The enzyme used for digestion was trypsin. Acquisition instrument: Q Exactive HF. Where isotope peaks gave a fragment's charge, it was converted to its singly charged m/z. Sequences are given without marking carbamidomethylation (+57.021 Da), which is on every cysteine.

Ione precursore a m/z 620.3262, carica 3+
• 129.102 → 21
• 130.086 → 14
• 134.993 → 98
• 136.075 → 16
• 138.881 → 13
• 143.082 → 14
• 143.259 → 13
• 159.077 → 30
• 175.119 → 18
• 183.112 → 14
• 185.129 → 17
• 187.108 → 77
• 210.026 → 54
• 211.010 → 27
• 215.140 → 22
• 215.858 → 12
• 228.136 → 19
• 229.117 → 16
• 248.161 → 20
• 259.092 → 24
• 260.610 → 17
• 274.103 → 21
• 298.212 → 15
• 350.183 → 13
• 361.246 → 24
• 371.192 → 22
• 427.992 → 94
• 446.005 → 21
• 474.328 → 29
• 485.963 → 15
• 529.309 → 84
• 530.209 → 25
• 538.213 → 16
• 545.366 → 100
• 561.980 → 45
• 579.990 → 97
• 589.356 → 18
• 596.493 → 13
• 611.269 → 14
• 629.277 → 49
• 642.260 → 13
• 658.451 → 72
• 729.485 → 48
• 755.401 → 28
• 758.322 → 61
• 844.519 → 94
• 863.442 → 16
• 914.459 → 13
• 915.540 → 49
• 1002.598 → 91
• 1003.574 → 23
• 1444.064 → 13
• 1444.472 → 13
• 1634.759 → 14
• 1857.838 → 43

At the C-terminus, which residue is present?
K, that is, lysine.

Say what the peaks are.
248.161 = y2, 361.246 = y3, 474.328 = y4, 545.366 = y5, 658.451 = y6, 729.485 = y7, 844.519 = y8, 915.540 = y9, 1002.598 = y10, 143.082 = b2, 530.209 = b5, 629.277 = b6, 758.322 = b7, 129.102 = y1-H2O, 130.086 = y1-NH3, 611.269 = b6-H2O, 274.103 = int. SAD, 298.212 = int. LAL, 371.192 = int. ADAL

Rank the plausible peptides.
AAEEEVEVSADALALLTK
Estimated confidence: 99%